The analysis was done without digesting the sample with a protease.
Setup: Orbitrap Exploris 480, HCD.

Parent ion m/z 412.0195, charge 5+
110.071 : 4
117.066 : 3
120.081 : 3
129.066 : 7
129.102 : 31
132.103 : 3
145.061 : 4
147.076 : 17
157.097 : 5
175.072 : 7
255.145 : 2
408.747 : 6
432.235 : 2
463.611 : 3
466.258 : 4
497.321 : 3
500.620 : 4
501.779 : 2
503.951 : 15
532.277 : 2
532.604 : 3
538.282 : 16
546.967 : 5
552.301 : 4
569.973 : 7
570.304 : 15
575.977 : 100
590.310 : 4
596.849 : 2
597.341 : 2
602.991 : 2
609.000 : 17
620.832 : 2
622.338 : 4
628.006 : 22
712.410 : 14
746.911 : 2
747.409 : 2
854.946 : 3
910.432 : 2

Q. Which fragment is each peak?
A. 132.10 y1 +L, 408.75 y6^2+, 466.26 y7^2+ +D, 501.78 y8^2+ +A, 552.30 y9^2+ +T, 620.83 y10^2+ +H, 503.95 y12^3+ +IR, 546.97 y13^3+ +E, 575.98 y14^3+ +S, 609.00 y15^3+ +V, 628.01 y16^3+ +G, 175.07 b2 +SS, 746.91 y12-17^2+, 854.95 y14-17^2+, 147.08 a2, 117.07 internal-SG-28, 129.10 internal-GV-28, 145.06 internal-SG, 157.10 internal-GV, 110.07 imm H, 747.41 y12-17^2+ iso1

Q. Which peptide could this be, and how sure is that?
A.
- SSGVSEIRHTADRWRVSL [99%]